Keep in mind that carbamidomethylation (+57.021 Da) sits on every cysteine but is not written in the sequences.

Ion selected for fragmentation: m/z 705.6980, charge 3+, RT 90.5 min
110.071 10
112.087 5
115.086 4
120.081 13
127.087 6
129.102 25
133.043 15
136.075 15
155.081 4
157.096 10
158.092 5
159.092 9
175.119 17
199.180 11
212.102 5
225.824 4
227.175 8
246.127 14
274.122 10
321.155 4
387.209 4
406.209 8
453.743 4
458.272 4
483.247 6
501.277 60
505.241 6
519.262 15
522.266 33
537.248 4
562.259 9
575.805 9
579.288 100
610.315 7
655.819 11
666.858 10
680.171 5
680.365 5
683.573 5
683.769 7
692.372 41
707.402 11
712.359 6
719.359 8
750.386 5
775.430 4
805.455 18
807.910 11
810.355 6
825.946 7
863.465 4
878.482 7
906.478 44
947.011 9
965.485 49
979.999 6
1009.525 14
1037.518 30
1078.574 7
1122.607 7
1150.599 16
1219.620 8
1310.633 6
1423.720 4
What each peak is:
* 175.119 = y1 +R
* 522.266 = y4 +PSY
* 579.288 = y5 +G
* 692.372 = y6 +L
* 805.455 = y7 +L
* 965.485 = y8 +C
* 483.247 = y8 2+
* 1078.574 = y9 +I
* 807.910 = y14 2+
* 979.999 = y17 2+ +STR
* 157.096 = b1 +(carb)-L
* 501.277 = b4 +STR
* 906.478 = b8
* 453.743 = b8 2+
* 1037.518 = b9 +M
* 519.262 = b9 2+
* 1150.599 = b10 +I
* 575.805 = b10 2+
* 1310.633 = b11 +C
* 655.819 = b11 2+
* 1423.720 = b12 +L
* 712.359 = b12 2+
* 158.092 = y1-NH3
* 321.155 = y2-NH3
* 505.241 = y4-NH3
* 562.259 = y5-NH3
* 129.102 = a1
* 878.482 = a8
* 1009.525 = a9
* 1122.607 = a10
* 127.087 = internal GP-CO
* 155.081 = internal GP
* 199.180 = internal LL-CO
* 212.102 = internal PN
* 227.175 = internal LL
* 246.127 = internal IC-CO
* 274.122 = internal IC
* 406.209 = internal PPPN
* 537.248 = internal PPPNM
* 112.087 = immonium R-NH3
* 133.043 = immonium C(cam)
* 136.075 = immonium Y
Candidate: (carb)-LSTRPPPNMICLLGPSYR
Estimated probability: 0.85
Could also be: something unlisted (confidence 0.15)
Calculated mass: 2114.0765 Da | Backbone bonds with an ion: 10 of 17 | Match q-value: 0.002 | Neutral mass: 2114.072 Da

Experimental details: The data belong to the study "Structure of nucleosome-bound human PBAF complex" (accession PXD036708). Origin (species): Homo sapiens. PBAF (expressed in Expi293F cells) mixed 1:1 with acetylated nucleosome plus ADP-BeF3, cross-linked with DSS, acetone precipitated, reduced, alkylated, trypsin digested, C18 desalted; EASY-nLC, Q Exactive DDA, pLink2 analysis. Cleaved with trypsin. Acquisition details: instrument Q Exactive, fragmentation HCD.